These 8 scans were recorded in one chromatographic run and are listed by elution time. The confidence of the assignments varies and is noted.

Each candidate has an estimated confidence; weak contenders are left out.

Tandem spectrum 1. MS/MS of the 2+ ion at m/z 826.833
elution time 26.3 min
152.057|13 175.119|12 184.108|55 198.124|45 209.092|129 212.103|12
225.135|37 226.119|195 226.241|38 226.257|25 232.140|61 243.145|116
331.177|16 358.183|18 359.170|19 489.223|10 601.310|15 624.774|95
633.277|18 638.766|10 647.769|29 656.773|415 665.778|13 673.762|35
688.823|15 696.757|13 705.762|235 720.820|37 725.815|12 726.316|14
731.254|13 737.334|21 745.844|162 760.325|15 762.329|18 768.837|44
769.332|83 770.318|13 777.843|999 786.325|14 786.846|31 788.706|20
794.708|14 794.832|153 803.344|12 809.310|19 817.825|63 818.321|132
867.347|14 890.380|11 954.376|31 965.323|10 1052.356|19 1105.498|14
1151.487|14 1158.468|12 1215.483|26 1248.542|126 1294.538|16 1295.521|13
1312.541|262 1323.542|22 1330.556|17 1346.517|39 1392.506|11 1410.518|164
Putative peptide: NKPGGFSSM[Oxidation]GSMGS[Phospho]GR
Probability: 95%
Could also be: NKPGGFSSM[Oxidation]GS[Phospho]MGSGR [5%]
Modified residues: oxidation on M9 and phosphorylation on S14
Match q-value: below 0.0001
Observed mass: 1651.651 Da
Ions assigned under the best match:
777.84,prec-H3PO4++
656.77,y14-H3PO4++
1312.54,y14-H3PO4+
705.76,y14++
226.12,b2-NH3+
1410.52,y14+
794.83,prec-CH4SO++
818.32,prec-NH3++
243.15,b2+
817.83,prec-H2O++
232.14,y2+
1346.52,y14-CH4SO+
720.82,y15-H3PO4++
225.14,b2-H2O+
673.76,y14-CH4SO++
954.38,y10-H3PO4+
1215.48,y13-H3PO4+
1323.54,b14-H3PO4+
1052.36,y10+
359.17,internal-PGGF
633.28,y7-H3PO4+
358.18,y4-H3PO4+
601.31,b6+
867.35,y9-H3PO4+
731.25,y7+
696.76,y14-H2O++
1158.47,y12-H3PO4+
212.10,internal-PGG
175.12,y1+
1392.51,y14-H2O+
965.32,y9+
489.22,y5-H3PO4+

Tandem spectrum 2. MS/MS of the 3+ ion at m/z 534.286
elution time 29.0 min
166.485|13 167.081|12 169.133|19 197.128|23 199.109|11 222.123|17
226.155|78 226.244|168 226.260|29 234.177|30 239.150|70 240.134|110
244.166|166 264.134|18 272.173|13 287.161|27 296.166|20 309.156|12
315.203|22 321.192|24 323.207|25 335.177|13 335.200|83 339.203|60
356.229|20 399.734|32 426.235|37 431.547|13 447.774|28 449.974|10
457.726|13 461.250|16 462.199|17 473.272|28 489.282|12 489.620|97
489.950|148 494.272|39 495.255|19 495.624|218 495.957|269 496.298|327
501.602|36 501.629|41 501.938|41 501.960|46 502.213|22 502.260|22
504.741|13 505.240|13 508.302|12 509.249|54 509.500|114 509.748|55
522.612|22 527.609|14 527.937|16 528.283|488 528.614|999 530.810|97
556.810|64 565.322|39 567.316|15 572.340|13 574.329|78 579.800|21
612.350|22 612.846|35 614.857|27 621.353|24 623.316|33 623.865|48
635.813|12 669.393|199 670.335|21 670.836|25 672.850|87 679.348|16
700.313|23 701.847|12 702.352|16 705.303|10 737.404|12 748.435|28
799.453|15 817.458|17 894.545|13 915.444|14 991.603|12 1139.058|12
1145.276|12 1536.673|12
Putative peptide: QKVSS[Phospho]PPKPVSAAPK
Probability: 99%
Could also be: none
Modified residues: phosphorylation on S5
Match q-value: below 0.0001
Observed mass: 1599.836 Da
Ions assigned:
528.61,prec-NH3+++
528.28,prec-H2O+++
496.30,y10++
669.39,y7+
244.17,y2+
240.13,b2-NH3+
530.81,y11-H3PO4++
672.85,y13++
335.20,y7++
226.16,y2-H2O+
574.33,y12-H3PO4++
239.15,b2-H2O+
339.20,b3-NH3+
623.87,y13-H3PO4++
501.96,prec-H3PO4+++ M+1
501.63,prec-H3PO4+++
426.24,b4-NH3+
623.32,y12++
447.77,y9++
473.27,y5+
323.21,internal-PPK
670.84,b13-NH3++
197.13,internal-PV
315.20,y3+
579.80,y11++
356.23,b3+
169.13,internal-PV-CO
679.35,b13++
894.55,y9+
572.34,y6+
457.73,b8-H2O++
991.60,y10+

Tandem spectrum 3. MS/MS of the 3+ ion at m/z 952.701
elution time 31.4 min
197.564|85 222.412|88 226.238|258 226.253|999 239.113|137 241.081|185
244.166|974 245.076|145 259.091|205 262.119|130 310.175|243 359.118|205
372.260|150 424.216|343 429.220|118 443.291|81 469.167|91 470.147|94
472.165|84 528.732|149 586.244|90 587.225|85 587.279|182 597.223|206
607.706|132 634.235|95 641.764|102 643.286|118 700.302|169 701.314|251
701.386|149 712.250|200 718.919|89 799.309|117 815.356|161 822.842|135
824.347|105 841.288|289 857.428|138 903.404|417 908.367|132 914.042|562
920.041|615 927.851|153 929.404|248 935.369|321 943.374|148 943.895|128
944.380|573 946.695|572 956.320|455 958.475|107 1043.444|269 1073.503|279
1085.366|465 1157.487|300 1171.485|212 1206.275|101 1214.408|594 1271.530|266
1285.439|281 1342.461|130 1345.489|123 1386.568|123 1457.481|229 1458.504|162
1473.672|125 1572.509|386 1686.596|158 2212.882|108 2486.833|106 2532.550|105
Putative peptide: HTDDQDEDEEAGDDIDTSS[Phospho]EEAKPK
Probability: 50%
Could also be: HTDDQDEDEEAGDDIDTS[Phospho]SEEAKPK [50%]
Observed mass: 2855.081 Da
Ions assigned under the best match:
244.17,y2+
920.04,prec-H3PO4+++
1214.41,b10+
946.70,prec-H2O+++
1085.37,b9+
956.32,b8+
1572.51,b14+
841.29,b7+
1285.44,b11+
1073.50,y10-H3PO4+
1457.48,b13+
1171.49,y10+
597.22,b5+
359.12,internal-DDQ
259.09,internal-EE
712.25,b6+
241.08,internal-EE-H2O
700.30,y12++
372.26,y3+
701.39,y6+
528.73,y9++
245.08,internal-DE
857.43,y8-H3PO4+
239.11,b2+
607.71,b10++
1342.46,b12+
1473.67,y14-H3PO4+
429.22,y8-H3PO4++
958.48,y9-H3PO4+
470.15,b8-NH3++
469.17,b4+
586.24,y10++
443.29,y4+

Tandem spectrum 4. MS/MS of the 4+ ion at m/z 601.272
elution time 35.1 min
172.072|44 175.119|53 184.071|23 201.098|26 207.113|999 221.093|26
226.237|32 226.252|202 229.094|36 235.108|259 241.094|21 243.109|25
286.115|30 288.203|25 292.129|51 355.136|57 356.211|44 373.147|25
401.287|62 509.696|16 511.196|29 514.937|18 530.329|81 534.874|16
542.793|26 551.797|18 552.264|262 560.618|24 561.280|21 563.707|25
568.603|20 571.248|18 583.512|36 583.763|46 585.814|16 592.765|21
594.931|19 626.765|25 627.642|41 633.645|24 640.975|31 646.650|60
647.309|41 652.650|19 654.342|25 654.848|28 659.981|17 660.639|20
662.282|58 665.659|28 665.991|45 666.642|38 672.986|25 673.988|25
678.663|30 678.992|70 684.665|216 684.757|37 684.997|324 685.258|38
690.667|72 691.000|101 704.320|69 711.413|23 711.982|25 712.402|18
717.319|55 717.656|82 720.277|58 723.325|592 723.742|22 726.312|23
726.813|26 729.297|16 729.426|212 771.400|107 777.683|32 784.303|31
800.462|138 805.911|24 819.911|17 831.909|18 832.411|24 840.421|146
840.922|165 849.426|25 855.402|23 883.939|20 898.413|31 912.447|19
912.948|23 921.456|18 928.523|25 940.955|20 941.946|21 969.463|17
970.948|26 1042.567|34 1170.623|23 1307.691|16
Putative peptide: AYGGGGGSSS[Phospho]PHHQNQAQAEILR
Probability: 95%
Could also be: none
Modified residues: phosphorylation on S10
Observed mass: 2401.059 Da
Ions assigned:
207.11,a2+
723.33,y21+++
235.11,b2+
729.43,y6+
800.46,y7+
771.40,y13++
530.33,y4+
704.32,y20+++
401.29,y3+
175.12,y1+
292.13,b3+
583.76,y22++++ M+1
172.07,internal-GGG
356.21,y6-H2O++
229.09,internal-GGGG
583.51,y22++++
1042.57,y9+
777.68,y22+++
898.41,y15++
654.85,y11++ M+1
221.09,internal-YG
928.52,y8+
849.43,y15-H3PO4++
654.34,y11++
243.11,internal-QN
288.20,y2+
805.91,y14-H3PO4++
1170.62,y10+
711.41,y6-H2O+
921.46,y17-H3PO4++
712.40,y6-NH3+
585.81,y10++
534.87,b16+++
1307.69,y11+

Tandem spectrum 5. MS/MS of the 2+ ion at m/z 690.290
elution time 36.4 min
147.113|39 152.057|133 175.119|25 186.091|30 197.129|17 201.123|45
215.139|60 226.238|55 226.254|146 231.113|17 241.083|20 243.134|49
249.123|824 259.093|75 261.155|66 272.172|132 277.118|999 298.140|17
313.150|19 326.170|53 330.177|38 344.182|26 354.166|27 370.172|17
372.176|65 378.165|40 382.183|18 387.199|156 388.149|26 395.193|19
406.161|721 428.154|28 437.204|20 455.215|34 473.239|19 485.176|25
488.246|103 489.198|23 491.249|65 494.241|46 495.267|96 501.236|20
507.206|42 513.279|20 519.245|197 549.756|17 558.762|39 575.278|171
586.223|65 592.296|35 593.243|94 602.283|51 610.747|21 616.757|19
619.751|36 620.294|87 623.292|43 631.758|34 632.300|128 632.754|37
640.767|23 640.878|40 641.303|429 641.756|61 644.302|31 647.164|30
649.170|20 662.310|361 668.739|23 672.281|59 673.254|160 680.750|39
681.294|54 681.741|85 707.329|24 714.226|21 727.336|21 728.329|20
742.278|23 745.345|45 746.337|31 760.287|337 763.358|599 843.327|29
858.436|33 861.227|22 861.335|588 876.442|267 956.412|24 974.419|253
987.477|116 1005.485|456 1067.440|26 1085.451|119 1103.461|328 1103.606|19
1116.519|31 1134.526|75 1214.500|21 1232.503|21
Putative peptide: FEELTSSTGS[Phospho]NK
Probability: 99%
Could also be: none
Modified residues: phosphorylation on S10
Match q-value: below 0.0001
Observed mass: 1378.565 Da
Ions assigned:
277.12,b2+
249.12,a2+
406.16,b3+
763.36,y8-H3PO4+
861.34,y8+
1005.49,y10-H3PO4+
641.30,prec-H3PO4++
662.31,y7-H3PO4+
760.29,y7+
1103.46,y10+
876.44,y9-H3PO4+
974.42,y9+
519.25,b4+
575.28,y6-H3PO4+
673.25,y6+
387.20,y4-H3PO4+
1085.45,y10-H2O+
488.25,y5-H3PO4+
620.29,b5+
259.09,internal-EE
1134.53,y11-H3PO4+
261.16,y2+
372.18,internal-EEL
491.25,a4+
586.22,y5+
215.14,internal-LT
326.17,internal-ELT-H2O
602.28,b5-H2O+
243.13,internal-EL
378.17,a3+
147.11,y1+
330.18,y3-H3PO4+
592.30,a5+
843.33,y8-H2O+
428.15,y3+
354.17,internal-EEL-H2O
344.18,internal-ELT
388.15,b3-H2O+
485.18,y4+
956.41,y9-H2O+
707.33,b6+
742.28,y7-H2O+
1214.50,y11-H2O+
1232.50,y11+
501.24,b4-H2O+
241.08,internal-EE-H2O
616.76,y11++
382.18,y8-H3PO4++
197.13,internal-LT-H2O

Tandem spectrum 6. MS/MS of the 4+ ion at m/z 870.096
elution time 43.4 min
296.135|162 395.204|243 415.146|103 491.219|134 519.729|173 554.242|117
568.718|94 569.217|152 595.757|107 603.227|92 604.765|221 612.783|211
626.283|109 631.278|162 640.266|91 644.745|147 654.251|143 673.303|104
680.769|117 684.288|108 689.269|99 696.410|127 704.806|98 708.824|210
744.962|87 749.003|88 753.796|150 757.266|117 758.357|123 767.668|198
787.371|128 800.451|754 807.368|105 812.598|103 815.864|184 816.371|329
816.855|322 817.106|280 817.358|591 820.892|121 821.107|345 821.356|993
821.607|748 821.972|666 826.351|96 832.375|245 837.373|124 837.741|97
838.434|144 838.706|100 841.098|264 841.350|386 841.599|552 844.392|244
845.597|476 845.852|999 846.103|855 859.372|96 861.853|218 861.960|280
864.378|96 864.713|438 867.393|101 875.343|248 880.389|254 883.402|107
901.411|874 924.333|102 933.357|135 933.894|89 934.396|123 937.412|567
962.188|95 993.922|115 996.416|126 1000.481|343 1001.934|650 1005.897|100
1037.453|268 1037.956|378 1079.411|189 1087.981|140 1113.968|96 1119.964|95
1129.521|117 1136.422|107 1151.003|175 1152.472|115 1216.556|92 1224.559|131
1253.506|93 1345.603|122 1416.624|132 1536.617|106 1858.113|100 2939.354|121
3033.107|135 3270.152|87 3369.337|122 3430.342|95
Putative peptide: ASHVS[Phospho]TATDEGS[Phospho]TAENEDVAESEVGGGSSSNHAK
Probability: 50%
Could also be: ASHVSTAT[Phospho]DEGS[Phospho]TAENEDVAESEVGGGSSSNHAK [25%]; ASHVST[Phospho]ATDEGS[Phospho]TAENEDVAESEVGGGSSSNHAK [20%]
Observed mass: 3476.355 Da
Ions assigned under the best match:
845.85,prec-H3PO4++++ M+1
901.41,y10+
846.10,prec-H3PO4++++ M+2
1001.93,y20++
937.41,y19++
845.60,prec-H3PO4++++
1037.96,y21++ M+1
1000.48,y11+
816.37,y17++ M+1
1037.45,y21++
880.39,y18++
875.34,b17-H3PO4++
844.39,y9+
395.20,b4+
708.82,y15++
1079.41,b10+
815.86,y17++
1151.00,y24-H3PO4++
519.73,b11-H3PO4++
296.14,b3+
753.80,b15-H3PO4++
1087.98,y22++
491.22,b10-H3PO4++
1416.62,y15+
787.37,y8+
758.36,y16++
1345.60,y14+
1129.52,y12+
626.28,y6-NH3+
883.40,y10-H2O+
1136.42,b11+
673.30,y14++
924.33,b17++
689.27,b14-H3PO4++
568.72,b11++
603.23,b12-H3PO4++
1216.56,y13+

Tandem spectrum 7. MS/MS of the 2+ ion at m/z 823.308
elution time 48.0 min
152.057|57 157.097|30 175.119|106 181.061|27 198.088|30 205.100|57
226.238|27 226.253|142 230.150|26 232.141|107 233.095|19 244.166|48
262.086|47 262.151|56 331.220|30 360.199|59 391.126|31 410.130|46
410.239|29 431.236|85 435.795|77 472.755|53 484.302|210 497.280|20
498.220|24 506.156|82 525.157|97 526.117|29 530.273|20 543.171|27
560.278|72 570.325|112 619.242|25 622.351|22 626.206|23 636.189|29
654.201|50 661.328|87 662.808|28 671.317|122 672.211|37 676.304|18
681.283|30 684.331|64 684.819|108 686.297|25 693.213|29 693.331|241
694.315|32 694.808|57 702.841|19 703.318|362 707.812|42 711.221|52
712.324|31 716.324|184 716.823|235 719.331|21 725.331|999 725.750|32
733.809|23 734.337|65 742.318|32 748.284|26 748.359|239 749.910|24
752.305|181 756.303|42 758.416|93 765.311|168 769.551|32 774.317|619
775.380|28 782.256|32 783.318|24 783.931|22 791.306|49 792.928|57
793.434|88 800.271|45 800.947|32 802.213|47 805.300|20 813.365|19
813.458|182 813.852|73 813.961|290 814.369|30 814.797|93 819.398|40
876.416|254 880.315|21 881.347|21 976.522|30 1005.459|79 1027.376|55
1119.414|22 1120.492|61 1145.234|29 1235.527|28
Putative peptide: NM[Oxidation]EDIFNTS[Phospho]S[Phospho]RR
Probability: 55%
Could also be: NM[Oxidation]EDIFNT[Phospho]SS[Phospho]RR [25%]; NM[Oxidation]EDIFNT[Phospho]S[Phospho]SRR [5%]
Observed mass: 1644.601 Da
Ions assigned under the best match:
774.32,prec-H3PO4++
175.12,y1+
814.80,prec-NH3++
506.16,b4+
1027.38,y7+
791.31,prec-CH4SO++
262.09,b2+
391.13,b3+
198.09,b2-CH4SO+
331.22,y2+
619.24,b5+
498.22,y3+
880.32,y6+

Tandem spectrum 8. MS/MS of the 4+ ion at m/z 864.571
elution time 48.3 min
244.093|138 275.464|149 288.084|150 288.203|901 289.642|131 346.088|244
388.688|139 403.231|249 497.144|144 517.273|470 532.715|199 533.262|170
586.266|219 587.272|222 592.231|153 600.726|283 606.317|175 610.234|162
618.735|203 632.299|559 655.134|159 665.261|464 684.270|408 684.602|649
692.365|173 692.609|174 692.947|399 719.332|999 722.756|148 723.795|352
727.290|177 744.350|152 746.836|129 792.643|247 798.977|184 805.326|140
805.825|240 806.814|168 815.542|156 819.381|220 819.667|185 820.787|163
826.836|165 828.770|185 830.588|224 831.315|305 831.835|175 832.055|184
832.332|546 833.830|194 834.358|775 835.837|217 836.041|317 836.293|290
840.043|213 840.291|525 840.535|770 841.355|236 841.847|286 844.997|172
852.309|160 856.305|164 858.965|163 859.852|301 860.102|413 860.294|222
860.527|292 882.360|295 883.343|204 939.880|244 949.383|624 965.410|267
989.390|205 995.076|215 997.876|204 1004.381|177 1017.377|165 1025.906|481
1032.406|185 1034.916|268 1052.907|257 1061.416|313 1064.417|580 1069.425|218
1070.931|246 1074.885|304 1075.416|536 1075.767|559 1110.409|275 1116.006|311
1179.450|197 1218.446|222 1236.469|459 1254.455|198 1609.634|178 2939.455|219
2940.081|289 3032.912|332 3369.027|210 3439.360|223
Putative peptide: DIESHYNKDNDDYAT[Phospho]DDGAGDDDDSDNDLR
Probability: 60%
Could also be: DIES[Phospho]HYNKDNDDYATDDGAGDDDDSDNDLR [40%]
Protein: Monosaccharide-sensing protein 1 (MSSP1, Q96290)
Observed mass: 3454.255 Da
Ions assigned under the best match:
719.33,y6+
288.20,y2+
834.36,y7+
949.38,y8+
1064.42,y9+
632.30,y5+
832.33,b14-NH3++
1025.91,b18-H3PO4++
517.27,y4+
1236.47,y11+
723.80,b12++
1061.42,b19-H3PO4++
1074.89,b18++
882.36,b15-H3PO4++
836.29,b22+++
1110.41,b19++
403.23,y3+
346.09,internal-DDD
939.88,b16-H3PO4++
805.83,b13++ M+1
841.36,b7-H2O+
1218.45,y11-H2O+
618.74,y11++
532.72,y9++
1179.45,y10+
1609.63,b13+
1004.38,y26+++
831.84,b14-H2O++
288.08,internal-DDG
805.33,b13++
244.09,internal-DGA

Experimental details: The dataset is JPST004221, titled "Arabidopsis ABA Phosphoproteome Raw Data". Origin (species): Arabidopsis thaliana. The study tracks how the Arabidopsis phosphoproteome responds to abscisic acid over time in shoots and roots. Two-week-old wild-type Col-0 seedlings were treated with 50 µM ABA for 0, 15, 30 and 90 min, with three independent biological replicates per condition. Experimental condition: strain: Col-0; genotype: wild type; material: root; treatment: abscisic acid (ABA); dose: 50 µM; time: 0 min; extract: phosphopeptide enrichment (HAMMOC). Digestion was done with trypsin. Fragmentation by HCD; spectra measured on Q Exactive.